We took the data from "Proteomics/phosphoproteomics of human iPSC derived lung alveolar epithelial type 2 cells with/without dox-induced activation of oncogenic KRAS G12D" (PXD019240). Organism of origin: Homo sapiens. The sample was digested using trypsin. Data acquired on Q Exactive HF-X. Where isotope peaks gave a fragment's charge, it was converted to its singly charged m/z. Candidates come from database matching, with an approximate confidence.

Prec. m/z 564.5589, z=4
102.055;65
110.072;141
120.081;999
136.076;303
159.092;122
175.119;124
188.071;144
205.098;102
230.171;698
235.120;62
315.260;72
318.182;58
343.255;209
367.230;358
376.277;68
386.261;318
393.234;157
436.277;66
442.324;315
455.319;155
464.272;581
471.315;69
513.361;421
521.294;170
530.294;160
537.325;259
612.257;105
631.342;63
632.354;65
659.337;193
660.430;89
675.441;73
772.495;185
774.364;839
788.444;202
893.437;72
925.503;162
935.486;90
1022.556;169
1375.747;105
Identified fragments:
mz,ion
175.119,y1
632.354,y5
788.444,y7
925.503,y8
1022.556,y9
343.255,b1
442.324,b2
513.361,b3
660.430,b4
315.260,a1
318.182,internal VAF
102.055,imm. E
110.072,imm. H
120.081,imm. F
159.092,imm. W
230.171,intact tag
Matches: {"[+229.1629]-LVAFSSGVENPHGVWAVTR": "99%"}
PTMs: a TMT 6/10/11-plex tag on the N-terminus | Backbone bonds with an ion: 9 of 18 | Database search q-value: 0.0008 | Source protein: Prolyl 3-hydroxylase 3 (P3H3, Q8IVL6) | Residues: 645-663 | Species: Homo sapiens | Neutral mass: 2254.206 Da | Order not fixed by the main ion series: S5-N10, G13-V14, W15-T18